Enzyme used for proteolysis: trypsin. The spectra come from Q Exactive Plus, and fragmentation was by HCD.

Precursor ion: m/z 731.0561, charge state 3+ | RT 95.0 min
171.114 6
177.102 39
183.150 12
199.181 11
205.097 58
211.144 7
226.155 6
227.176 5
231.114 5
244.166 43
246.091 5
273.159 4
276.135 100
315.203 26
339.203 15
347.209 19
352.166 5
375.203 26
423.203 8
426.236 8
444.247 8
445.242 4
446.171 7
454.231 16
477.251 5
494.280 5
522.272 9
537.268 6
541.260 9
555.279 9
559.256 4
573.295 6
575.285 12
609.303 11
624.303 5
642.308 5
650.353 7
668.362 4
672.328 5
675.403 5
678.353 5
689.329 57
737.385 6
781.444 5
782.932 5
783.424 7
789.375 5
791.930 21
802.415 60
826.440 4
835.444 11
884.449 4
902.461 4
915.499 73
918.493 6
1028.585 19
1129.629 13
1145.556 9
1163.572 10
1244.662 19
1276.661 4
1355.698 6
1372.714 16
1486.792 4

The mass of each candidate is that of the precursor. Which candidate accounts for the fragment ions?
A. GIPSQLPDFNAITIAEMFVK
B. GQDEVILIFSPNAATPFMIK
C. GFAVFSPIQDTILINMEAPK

GFAVFSPIQDTILINMEAPK (C).

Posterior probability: 99%
What each peak is: 276.135: b3, 915.499: y8, 802.415: y7, 205.097: b2, 689.329: y6, 244.166: y2, 177.102: a2, 315.203: y3, 375.203: b4, 791.930: y14++, 347.209: a4, 1244.662: y11, 1028.585: y9, 1372.714: y12, 454.231: PIQD internal, 339.203: PIQ internal, 1129.629: y10, 183.150: PI-CO internal, 575.285: y5, 199.181: IL-CO internal, 609.303: b6, 835.444: y15++, 1163.572: b11, 555.279: PIQDT internal, 1145.556: b11-H2O, 522.272: b5, 444.247: y4, 426.236: y4-H2O, 783.424: y14-NH3++, 211.144: PI internal, 446.171: NMEA internal, 171.114: AV internal, 226.155: y2-H2O, 1355.698: y12-NH3, 227.176: IL internal, 782.932: y14-H2O++, 494.280: a5, 246.091: NM internal, 678.353: y12-NH3++, 826.440: y15-H2O++, 445.242: FSPI internal, 1276.661: b12, 668.362: PIQDTI internal